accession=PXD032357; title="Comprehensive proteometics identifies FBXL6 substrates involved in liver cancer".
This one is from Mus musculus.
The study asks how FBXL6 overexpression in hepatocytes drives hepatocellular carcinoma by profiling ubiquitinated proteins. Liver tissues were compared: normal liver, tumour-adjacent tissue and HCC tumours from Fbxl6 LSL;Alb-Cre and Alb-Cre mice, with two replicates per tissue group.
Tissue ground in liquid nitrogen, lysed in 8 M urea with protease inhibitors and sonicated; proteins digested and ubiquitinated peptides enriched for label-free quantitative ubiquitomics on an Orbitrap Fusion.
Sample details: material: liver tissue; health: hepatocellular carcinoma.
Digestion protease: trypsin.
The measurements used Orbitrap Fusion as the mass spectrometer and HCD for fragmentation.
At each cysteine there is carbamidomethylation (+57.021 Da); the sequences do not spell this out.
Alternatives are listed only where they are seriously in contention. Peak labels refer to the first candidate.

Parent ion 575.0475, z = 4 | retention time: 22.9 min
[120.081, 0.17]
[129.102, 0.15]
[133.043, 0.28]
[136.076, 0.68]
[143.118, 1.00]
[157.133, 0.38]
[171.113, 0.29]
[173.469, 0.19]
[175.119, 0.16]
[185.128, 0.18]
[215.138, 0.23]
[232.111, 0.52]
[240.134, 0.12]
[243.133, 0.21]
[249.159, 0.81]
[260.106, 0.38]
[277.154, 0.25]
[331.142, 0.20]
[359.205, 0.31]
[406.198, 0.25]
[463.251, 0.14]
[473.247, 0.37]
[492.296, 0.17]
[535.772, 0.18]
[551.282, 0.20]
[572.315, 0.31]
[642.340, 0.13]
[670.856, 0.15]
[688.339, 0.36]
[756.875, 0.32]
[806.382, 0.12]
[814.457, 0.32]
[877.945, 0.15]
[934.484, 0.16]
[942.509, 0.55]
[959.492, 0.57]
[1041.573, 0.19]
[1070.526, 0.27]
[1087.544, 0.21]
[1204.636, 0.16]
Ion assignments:
a2 143.118
y8 959.492
y5 688.339
y14²⁺ 756.875
b2 171.113
Imm-C(cam) 133.043
y9-NH3 1070.526
y9 1087.544
y4 551.282
b3 331.142
y9-NH3²⁺ 535.772
Imm-F 120.081
y16²⁺ 934.484
y1-H2O 129.102
y12²⁺ 670.856
y15²⁺ 877.945
y11²⁺ 642.340
Candidate sequences: {"AVCVLK[GG]GDGPVQGTIHFEQK": 0.99}
Monoisotopic mass: 2296.1634 Da | Precursor mass error: -1.1 ppm | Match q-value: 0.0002 | Order not fixed by the main ion series: A1-V2, G7-D8, P10-V11, G13-I15, F17-K20